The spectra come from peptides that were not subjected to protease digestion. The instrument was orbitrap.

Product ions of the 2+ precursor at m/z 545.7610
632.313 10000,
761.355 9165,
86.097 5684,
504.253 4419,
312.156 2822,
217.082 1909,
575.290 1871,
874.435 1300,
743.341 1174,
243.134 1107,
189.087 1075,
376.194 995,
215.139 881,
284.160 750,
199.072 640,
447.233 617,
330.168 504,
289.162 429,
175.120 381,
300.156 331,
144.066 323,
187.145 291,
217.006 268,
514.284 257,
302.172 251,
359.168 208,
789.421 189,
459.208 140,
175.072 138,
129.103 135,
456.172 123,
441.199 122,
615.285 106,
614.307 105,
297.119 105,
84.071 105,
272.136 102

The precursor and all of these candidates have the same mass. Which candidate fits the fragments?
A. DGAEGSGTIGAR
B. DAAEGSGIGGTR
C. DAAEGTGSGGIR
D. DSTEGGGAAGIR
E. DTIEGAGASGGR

The answer is E, DTIEGAGASGGR. Matched b and y ions by option: 1 for A, 1 for B, 1 for C, 1 for D and 12 for E.

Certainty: confident
Annotation: {"632.313": "y8", "761.355": "y9", "86.097": "imm L/I", "504.253": "y6", "312.156": "b3-H2O", "217.082": "b2", "575.290": "y7", "874.435": "y10", "743.341": "y9-H2O", "243.134": "int(IE)", "189.087": "a2", "376.194": "y4", "215.139": "int(TI)", "199.072": "b2-H2O", "447.233": "y5", "330.168": "b3", "289.162": "y3", "175.120": "y1", "300.156": "int(IEG)", "187.145": "int(TI-CO)", "302.172": "a3", "359.168": "y4-NH3", "459.208": "b4", "441.199": "b4-H2O", "615.285": "y8-NH3", "614.307": "y8-H2O", "272.136": "y3-NH3"}